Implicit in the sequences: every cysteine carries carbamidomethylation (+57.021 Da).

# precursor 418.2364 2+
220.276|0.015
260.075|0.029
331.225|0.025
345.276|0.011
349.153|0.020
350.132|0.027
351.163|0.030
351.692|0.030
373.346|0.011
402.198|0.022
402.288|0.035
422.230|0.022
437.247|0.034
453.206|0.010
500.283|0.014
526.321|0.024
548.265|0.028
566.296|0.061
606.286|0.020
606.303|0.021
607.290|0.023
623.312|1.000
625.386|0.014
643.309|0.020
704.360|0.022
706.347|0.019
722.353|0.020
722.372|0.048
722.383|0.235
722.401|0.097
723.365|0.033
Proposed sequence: LVGEYVR
Probability: 99%
Elemental formula: C38H62N10O11
Theoretical neutral mass: 834.4600 Da
Error: -2.0 ppm
Share of listed intensity explained: 69%
Bonds covered: 4 of 6
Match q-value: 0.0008
Observed mass: 834.458 Da
Fragment ions:
220.276|0.015 <?>
260.075|0.029 <?>
331.225|0.025 <?>
345.276|0.011 <?>
349.153|0.020 <?>
350.132|0.027 <internal GEY>
351.163|0.030 <?>
351.692|0.030 <?>
373.346|0.011 <?>
402.198|0.022 <?>
402.288|0.035 <?>
422.230|0.022 <?>
437.247|0.034 <y3>
453.206|0.010 <?>
500.283|0.014 <?>
526.321|0.024 <?>
548.265|0.028 <?>
566.296|0.061 <y4>
606.286|0.020 <y5-NH3>
606.303|0.021 <?>
607.290|0.023 <?>
623.312|1.000 <y5>
625.386|0.014 <?>
643.309|0.020 <?>
704.360|0.022 <y6-H2O>
706.347|0.019 <?>
722.353|0.020 <?>
722.372|0.048 <?>
722.383|0.235 <y6>
722.401|0.097 <?>
723.365|0.033 <?>

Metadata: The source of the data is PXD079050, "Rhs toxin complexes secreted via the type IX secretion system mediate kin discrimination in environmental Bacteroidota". The sample originates from Chryseobacterium nematophagum. Sample details: material: culture supernatant (secreted proteins); genotype: wild type; time: overnight culture; extract: TCA precipitation. Digestion was done with trypsin. The peptides were measured on timsTOF HT.